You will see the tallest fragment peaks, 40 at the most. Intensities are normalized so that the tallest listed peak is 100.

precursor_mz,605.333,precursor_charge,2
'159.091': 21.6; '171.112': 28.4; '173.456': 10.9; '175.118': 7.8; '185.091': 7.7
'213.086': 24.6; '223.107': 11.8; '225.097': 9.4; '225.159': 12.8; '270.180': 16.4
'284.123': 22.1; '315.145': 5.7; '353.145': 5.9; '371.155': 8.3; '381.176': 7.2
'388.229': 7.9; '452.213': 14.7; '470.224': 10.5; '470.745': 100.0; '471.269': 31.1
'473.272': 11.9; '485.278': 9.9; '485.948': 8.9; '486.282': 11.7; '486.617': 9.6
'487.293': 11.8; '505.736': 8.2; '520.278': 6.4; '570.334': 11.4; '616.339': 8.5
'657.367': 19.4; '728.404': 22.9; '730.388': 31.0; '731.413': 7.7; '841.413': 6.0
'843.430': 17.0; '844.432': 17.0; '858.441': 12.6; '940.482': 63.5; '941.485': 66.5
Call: IGVPDASVPQAR
ID confidence: high
Mods: none
Molecular formula: C52H88N16O17
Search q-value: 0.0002
Fragment annotation: b2 (171.112), y1 (175.118), int PD-CO (185.091), int PD (213.086), b3 (270.180), int PDA (284.123), int PDAS (371.155), int PDASV (470.224), y9++ (470.745), y4 (471.269), y10++ (520.278), y5 (570.334), y6 (657.367), y7 (728.404), y8 (843.430), y8 isotope (844.432), y9 (940.482), y9 isotope (941.485)

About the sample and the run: The protease used was trypsin. Instrument: Orbitrap Fusion (fragmentation by HCD).